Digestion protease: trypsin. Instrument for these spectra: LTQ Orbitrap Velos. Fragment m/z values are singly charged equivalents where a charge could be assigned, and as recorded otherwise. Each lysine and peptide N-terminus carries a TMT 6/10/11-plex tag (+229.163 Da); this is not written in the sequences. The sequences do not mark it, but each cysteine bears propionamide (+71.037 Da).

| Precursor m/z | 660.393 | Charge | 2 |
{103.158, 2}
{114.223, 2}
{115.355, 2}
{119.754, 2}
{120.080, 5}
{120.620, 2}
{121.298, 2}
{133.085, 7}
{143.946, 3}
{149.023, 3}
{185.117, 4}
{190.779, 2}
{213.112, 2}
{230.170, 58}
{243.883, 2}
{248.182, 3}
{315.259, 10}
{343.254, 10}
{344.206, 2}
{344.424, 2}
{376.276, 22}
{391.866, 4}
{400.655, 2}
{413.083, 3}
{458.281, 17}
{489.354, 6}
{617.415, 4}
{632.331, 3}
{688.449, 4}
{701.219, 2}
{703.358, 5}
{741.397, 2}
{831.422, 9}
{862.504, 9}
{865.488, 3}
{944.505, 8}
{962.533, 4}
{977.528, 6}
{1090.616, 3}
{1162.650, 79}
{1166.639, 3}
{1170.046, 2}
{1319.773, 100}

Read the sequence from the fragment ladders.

Precursor (2+) at m/z 660.393: neutral mass 1318.771 Da.

We read the y series from the C-terminus, starting from water plus a proton (19.018):
y1 376.276: +357.258 = K(+229.16)
y2 489.354: +113.078 = L/I
y3 617.415: +128.061 = Q
y4 688.449: +71.034 = A
y5 862.504: +174.055 = C(+71.04)
y6 977.528: +115.024 = D
Remaining mass between the last y ion and MH+: 342.25 = L/I with the terminal +229.16

Reading from the N-terminal end, the b series starts at a proton (1.007):
b1 343.254: +342.247 = L/I with the terminal +229.16
b2 458.281: +115.027 = D
b3 632.331: +174.050 = C(+71.04)
b4 703.358: +71.027 = A
b5 831.422: +128.064 = Q
b6 944.505: +113.083 = L/I
From the end of the b ladder to the whole peptide (MH+, less water): 357.26 = K(+229.16)

Result: LDCAQLK, 1318.768 Da (calculated). These steps cannot tell L from I.

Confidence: 0.99
Fragment ions:
whole tag	230.170
a1	315.259
b1	343.254
y1	376.276
b2	458.281
y2	489.354
y3	617.415
b3	632.331
y4	688.449
b4	703.358
b5	831.422
y5	862.504
b6	944.505
y6	977.528
prec	1319.773